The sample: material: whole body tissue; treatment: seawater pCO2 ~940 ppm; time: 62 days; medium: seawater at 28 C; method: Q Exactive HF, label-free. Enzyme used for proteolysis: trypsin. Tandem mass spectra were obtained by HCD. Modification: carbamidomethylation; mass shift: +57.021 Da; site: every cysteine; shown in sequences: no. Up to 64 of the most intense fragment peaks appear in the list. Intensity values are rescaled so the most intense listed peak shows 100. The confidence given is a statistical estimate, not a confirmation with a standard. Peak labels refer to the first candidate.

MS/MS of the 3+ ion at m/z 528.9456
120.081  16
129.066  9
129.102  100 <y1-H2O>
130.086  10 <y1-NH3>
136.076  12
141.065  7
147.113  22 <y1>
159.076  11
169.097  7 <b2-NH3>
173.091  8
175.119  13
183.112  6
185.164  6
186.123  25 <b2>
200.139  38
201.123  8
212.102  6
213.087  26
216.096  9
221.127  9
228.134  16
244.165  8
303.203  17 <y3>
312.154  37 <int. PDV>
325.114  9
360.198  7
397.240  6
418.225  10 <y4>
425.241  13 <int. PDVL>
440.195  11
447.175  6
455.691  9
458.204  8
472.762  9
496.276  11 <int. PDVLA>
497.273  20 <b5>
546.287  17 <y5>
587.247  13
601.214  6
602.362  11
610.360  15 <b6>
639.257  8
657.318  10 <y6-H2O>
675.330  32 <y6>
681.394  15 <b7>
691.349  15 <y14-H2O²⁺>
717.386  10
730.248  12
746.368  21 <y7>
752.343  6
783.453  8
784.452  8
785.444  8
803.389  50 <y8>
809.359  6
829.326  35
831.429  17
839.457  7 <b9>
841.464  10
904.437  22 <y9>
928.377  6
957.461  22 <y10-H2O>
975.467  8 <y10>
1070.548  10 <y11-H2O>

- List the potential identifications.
  GKPDVLATGAEQDGVK (firm, 99%)

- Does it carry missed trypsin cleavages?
  Missed cleavages: none.

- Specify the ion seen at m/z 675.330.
  The m/z 675.330 peak is y6, meaning the last 6 residues (EQDGVK), charge 1+.